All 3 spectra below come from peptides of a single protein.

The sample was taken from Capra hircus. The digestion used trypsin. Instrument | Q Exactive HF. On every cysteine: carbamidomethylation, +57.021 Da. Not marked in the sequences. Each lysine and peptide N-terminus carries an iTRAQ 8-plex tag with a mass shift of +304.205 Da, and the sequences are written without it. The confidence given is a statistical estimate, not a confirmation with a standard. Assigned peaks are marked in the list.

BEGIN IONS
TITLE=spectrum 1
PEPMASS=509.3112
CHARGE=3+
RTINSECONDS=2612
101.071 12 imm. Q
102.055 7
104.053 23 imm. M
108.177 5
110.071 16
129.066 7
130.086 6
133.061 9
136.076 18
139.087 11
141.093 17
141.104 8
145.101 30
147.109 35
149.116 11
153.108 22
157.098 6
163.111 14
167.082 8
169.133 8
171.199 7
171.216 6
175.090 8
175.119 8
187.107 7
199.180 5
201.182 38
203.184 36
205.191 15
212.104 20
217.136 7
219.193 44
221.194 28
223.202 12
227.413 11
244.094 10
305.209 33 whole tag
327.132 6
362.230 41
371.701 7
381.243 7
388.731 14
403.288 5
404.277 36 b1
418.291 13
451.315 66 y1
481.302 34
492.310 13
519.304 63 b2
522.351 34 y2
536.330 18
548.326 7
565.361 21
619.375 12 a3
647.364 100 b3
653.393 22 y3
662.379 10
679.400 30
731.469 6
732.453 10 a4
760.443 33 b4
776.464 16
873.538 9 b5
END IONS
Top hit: VDQIIMAK, probability 99%

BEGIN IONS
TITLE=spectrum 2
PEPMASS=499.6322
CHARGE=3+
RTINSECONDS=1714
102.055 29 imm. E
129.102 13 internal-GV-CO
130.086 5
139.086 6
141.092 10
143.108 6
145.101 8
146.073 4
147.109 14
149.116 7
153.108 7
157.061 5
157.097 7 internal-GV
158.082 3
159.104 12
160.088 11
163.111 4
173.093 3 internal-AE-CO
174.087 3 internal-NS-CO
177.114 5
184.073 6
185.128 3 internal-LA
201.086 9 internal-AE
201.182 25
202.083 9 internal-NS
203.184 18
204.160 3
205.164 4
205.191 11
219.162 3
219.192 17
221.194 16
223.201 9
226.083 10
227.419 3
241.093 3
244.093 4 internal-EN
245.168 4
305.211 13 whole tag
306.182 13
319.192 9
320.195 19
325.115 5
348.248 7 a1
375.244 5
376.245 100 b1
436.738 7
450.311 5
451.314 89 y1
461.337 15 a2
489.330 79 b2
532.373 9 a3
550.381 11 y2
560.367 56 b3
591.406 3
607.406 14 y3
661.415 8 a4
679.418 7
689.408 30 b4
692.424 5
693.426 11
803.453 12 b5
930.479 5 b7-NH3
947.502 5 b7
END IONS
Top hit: ALAENSGVK, probability 99%

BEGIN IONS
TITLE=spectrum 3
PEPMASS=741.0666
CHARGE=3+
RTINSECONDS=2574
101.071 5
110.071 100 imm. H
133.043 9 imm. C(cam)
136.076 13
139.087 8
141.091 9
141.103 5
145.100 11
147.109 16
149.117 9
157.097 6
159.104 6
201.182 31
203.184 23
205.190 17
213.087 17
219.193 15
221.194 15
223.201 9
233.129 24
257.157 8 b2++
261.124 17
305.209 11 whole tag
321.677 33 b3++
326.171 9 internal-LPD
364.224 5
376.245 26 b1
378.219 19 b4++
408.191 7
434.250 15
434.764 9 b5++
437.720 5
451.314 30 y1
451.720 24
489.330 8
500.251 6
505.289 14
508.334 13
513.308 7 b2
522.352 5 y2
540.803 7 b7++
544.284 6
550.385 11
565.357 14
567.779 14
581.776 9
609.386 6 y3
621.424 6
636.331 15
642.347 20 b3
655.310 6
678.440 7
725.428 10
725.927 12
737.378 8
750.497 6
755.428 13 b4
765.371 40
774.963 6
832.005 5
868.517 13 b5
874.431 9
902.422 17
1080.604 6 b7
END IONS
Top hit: AHEILPDLVCCSAK, probability 99%

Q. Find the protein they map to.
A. T-complex protein 1 subunit theta (CCT8, A0A452F2N4).

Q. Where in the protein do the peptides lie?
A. AHEILPDLVCCSAK (139-152), ALAENSGVK (451-459), VDQIIMAK (521-528).

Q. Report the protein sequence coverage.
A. Residues covered: 31; residues in the protein: 553; coverage: 6%.